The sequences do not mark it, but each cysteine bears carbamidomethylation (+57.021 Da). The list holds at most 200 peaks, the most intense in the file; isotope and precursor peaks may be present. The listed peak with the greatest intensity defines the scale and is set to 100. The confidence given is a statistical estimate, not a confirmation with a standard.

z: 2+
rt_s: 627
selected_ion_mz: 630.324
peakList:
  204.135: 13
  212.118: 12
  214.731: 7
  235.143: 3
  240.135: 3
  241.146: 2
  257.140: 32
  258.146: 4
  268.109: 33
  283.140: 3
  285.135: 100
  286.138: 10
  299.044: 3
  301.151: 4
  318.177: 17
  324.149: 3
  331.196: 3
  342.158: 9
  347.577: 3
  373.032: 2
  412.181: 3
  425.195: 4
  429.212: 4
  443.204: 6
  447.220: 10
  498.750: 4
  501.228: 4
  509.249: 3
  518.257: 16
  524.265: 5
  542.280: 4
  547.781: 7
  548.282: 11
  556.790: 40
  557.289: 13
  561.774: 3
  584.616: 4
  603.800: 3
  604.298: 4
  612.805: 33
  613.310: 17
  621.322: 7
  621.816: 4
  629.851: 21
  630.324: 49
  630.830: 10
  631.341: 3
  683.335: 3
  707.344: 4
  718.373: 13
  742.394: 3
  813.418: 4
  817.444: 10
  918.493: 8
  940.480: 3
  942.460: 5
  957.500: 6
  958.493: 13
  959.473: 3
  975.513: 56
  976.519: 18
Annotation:
- 204.14: y2
- 318.18: y3
- 447.22: y4
- 518.26: y5
- 718.37: y6
- 817.44: y7
- 918.49: y8
- 975.51: y9
- 556.79: y10^2
- 285.14: b2
- 342.16: b3
- 443.20: b4
- 542.28: b5
- 742.39: b6
- 813.42: b7
- 942.46: b8
- 301.15: y3-17
- 429.21: y4-18
- 501.23: y5-17
- 957.50: y9-18
- 958.49: y9-17
- 547.78: y10-18^2
- 548.28: y10-17^2
- 324.15: b3-18
- 425.20: b4-18
- 524.27: b5-18
- 257.14: a2
- 621.32: prec-18^2
- 621.82: prec-17^2
- 630.32: prec^2
- 240.14: internal-GTV-18
- 258.15: internal-GTV
- 286.14: b2 M+1
- 557.29: y10^2 M+1
- 630.83: prec^2 M+1
- 976.52: y9 M+1
Call: FHGTVK(lac)AENGK
Confidence in the match: 75%
Measured neutral mass: 1258.633 Da

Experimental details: Organism: Homo sapiens. Sample details: strain: HepG2; material: cells; health: hepatoblastoma; genotype: SIRT1 knockout; extract: lysine lactylation peptide enrichment (pan anti-Kla). The protease used was trypsin. The instrument was Q Exactive HF, and the fragmentation method was HCD.